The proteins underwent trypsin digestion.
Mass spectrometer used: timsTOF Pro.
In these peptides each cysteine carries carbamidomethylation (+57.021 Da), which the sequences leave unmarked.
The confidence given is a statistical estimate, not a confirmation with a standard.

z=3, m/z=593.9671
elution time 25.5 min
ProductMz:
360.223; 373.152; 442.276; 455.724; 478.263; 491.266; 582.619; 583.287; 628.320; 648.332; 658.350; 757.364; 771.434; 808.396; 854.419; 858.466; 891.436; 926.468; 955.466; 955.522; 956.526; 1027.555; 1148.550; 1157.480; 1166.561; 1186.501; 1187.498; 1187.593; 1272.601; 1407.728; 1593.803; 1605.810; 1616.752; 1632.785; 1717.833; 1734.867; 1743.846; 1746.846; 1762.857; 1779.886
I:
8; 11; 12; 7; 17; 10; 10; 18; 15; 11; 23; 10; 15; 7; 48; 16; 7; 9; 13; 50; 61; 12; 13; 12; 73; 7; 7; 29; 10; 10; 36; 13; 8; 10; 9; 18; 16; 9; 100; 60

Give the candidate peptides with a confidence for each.
WGELKPNTPEHMAAAK (almost certain)

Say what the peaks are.
360.223 = y4+ | 491.266 = y5+ | 628.320 = y6+ | 757.364 = y7+ | 854.419 = y8+ | 955.466 = y9+ | 1166.561 = y11+ | 1407.728 = y13+ | 1593.803 = y15+ | 373.152 = b3+ | 926.468 = b8+ | 1148.550 = y11-H2O+ | 808.396 = b7-NH3+ | 1272.601 = b11-NH3+ | 1616.752 = b15-NH3+ | 1779.886 = parent+
Apparently also in the isolation window: TGAPSLSEPVAR (2+), giving 442.276 = y4+ | 658.350 = y6+ | 771.434 = y7+ | 858.466 = y8+ | 955.522 = y9+